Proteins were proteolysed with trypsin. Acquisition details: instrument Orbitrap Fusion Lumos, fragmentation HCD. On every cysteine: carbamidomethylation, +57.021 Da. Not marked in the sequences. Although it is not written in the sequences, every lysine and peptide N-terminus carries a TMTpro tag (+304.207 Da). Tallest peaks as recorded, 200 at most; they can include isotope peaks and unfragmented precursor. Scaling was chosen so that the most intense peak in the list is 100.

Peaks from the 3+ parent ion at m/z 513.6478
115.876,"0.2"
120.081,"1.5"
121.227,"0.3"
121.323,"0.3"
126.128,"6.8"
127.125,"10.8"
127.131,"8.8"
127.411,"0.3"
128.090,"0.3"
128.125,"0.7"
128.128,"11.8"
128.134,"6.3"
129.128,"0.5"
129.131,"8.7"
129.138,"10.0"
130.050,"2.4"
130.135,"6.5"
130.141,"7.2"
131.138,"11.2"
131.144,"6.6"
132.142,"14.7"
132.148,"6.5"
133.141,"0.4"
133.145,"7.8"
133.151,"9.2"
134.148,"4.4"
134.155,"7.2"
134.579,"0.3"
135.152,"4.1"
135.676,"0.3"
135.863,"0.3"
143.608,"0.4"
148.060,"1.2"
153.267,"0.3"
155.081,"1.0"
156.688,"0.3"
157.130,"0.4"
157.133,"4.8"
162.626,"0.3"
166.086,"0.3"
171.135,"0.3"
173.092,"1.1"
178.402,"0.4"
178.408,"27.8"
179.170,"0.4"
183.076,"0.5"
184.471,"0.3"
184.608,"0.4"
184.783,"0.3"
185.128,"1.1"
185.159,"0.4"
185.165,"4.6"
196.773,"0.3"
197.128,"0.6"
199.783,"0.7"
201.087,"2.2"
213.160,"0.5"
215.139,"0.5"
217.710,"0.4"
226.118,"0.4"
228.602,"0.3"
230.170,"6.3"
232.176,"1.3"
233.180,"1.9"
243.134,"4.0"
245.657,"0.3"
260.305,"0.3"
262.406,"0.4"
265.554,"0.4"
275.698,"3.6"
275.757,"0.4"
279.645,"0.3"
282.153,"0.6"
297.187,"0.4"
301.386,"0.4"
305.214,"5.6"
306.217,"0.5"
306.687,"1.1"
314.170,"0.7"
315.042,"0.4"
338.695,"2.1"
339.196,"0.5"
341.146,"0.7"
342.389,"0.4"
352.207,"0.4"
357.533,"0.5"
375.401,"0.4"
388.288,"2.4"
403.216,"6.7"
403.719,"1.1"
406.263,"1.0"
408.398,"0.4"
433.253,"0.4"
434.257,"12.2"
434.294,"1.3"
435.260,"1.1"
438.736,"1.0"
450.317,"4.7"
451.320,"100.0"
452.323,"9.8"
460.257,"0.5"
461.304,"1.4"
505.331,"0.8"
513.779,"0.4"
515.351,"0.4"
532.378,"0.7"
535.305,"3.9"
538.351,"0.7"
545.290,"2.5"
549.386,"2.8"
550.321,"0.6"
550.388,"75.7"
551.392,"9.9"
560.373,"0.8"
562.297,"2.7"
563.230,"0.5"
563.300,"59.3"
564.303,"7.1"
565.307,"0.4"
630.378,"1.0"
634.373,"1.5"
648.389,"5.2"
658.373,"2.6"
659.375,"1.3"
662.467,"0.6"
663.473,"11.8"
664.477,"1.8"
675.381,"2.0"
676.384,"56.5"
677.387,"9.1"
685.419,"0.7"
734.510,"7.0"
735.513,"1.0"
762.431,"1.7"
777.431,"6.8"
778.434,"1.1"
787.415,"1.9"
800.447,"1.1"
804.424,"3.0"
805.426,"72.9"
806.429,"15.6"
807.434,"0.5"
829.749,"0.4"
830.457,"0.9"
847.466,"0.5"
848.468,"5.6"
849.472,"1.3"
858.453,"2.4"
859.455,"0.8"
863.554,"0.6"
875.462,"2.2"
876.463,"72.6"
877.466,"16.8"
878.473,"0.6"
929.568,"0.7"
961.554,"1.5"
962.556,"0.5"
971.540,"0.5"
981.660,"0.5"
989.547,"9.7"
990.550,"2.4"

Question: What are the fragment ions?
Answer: 451.320 = y1, 550.388 = y2, 275.698 = y2 2+, 663.473 = y3, 734.510 = y4, 863.554 = y5, 434.257 = b1, 563.300 = b2, 676.384 = b3, 805.426 = b4, 876.463 = b5, 989.547 = b6, 434.294 = y1-NH3, 532.378 = y2-H2O, 545.290 = b2-H2O, 658.373 = b3-H2O, 787.415 = b4-H2O, 858.453 = b5-H2O, 971.540 = b6-H2O, 406.263 = a1, 535.305 = a2, 648.389 = a3, 777.431 = a4, 848.468 = a5, 961.554 = a6, 157.133 = internal AL-CO, 173.092 = internal EA-CO, 183.076 = internal EA-H2O, 185.128 = internal AL, 185.165 = internal LV-CO, 201.087 = internal EA, 213.160 = internal LV, 215.139 = internal EL-CO, 243.134 = internal EL, 314.170 = internal LEA, 305.214 = cleaved tag, 126.128 = reporter, 127.125 = reporter, 127.131 = reporter, 128.125 = reporter, 128.128 = reporter, 128.134 = reporter, 129.128 = reporter, 129.131 = reporter, 129.138 = reporter, 130.135 = reporter, 130.141 = reporter, 131.138 = reporter, 131.144 = reporter, 132.142 = reporter, 132.148 = reporter, 133.141 = reporter, 133.145 = reporter, 133.151 = reporter, 134.148 = reporter, 134.155 = reporter, 135.152 = reporter, 306.217 = cleaved tag iso1, 435.260 = b1 iso1, 452.323 = y1 iso1, 551.392 = y2 iso1, 564.303 = b2 iso1, 565.307 = b2 iso2, 659.375 = b3-H2O iso1, 664.477 = y3 iso1, 677.387 = b3 iso1, 735.513 = y4 iso1, 778.434 = a4 iso1, 806.429 = b4 iso1, 807.434 = b4 iso2, 849.472 = a5 iso1, 859.455 = b5-H2O iso1, 877.466 = b5 iso1, 878.473 = b5 iso2, 962.556 = a6 iso1, 990.550 = b6 iso1

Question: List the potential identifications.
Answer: EELEALVK
ID confidence: almost certain, 99%

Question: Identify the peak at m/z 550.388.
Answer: m/z 550.388 is due to y2, that is, the last 2 residues (VK), charge 1+.

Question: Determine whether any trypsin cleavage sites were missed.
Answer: None present.